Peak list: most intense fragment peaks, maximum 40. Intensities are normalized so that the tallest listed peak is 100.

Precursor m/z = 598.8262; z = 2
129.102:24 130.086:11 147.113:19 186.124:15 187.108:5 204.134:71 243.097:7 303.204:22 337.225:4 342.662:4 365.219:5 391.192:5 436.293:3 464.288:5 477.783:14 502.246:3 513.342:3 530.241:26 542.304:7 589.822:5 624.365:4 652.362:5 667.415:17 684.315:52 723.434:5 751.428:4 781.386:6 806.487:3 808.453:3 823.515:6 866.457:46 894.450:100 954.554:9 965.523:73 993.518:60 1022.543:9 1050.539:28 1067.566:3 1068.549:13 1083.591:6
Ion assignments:
147.113,y1 +K
204.134,y2 +G
303.204,y3 +V
513.342,y5 +PL
667.415,y7 +PG
823.515,y8 +R
954.554,y9 +M
477.783,y9^2
1083.591,y10 +E
542.304,y10^2
243.097,b2 +[Acetyl]-AE
530.241,b4 +MR
684.315,b6 +PG
342.662,b6^2
391.192,b7^2 +P
894.450,b8 +L
993.518,b9 +V
1050.539,b10 +G
129.102,y1-H2O
130.086,y1-NH3
186.124,y2-H2O
187.108,y2-NH3
806.487,y8-NH3
502.246,a4
866.457,a8
965.523,a9
1022.543,a10
589.822,parent-H2O^2
365.219,int(PGPL)
464.288,int(PGPLV)
Best hit: [Acetyl]-AEMRPGPLVGK [0.99]
Modified residues: acetylation on the N-terminus
Molecular formula: C52H89N15O15S
Intensity explained: 93%
Bonds covered: 9 of 10
Protein match: Alpha-tocopherol transfer protein (Ttpa, Q8BWP5)
Taxon: Mus musculus
Precursor neutral mass: 1195.638 Da

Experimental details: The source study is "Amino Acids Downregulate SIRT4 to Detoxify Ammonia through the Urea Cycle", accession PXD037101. The origin of the sample is Mus musculus. Recorded for this sample: material: liver; extract: carbamyl-lysine peptide immunoenrichment. Proteolysis: trypsin. Mass spectrometer: Orbitrap Fusion Lumos. Fragmentation method: HCD.